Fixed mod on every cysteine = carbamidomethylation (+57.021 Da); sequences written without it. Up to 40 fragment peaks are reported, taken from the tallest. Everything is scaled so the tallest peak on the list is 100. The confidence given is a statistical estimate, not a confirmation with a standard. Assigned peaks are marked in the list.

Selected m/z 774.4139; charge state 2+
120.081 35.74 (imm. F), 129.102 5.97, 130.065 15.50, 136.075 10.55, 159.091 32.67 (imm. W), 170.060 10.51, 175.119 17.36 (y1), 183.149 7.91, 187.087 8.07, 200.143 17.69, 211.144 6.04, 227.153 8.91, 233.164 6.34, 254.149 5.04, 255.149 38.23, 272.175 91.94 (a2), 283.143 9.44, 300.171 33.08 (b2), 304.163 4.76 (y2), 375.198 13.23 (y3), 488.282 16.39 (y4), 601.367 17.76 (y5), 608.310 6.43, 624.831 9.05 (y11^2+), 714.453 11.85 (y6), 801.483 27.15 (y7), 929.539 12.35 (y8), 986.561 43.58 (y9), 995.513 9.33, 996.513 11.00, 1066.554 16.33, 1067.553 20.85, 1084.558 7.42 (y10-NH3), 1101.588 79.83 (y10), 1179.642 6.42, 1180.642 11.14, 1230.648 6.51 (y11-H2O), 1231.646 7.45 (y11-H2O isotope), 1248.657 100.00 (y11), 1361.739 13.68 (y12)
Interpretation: WLFN[Deamidated]GQSLLLAER - 99%
PTMs: deamidation on N4; Chemical formula: C72H110N18O20; Intensity explained: 72%; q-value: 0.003; Observed mass: 1546.813 Da; Order taken from the database: none

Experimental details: enzyme=trypsin. Spectra were recorded on Q Exactive HF using HCD fragmentation.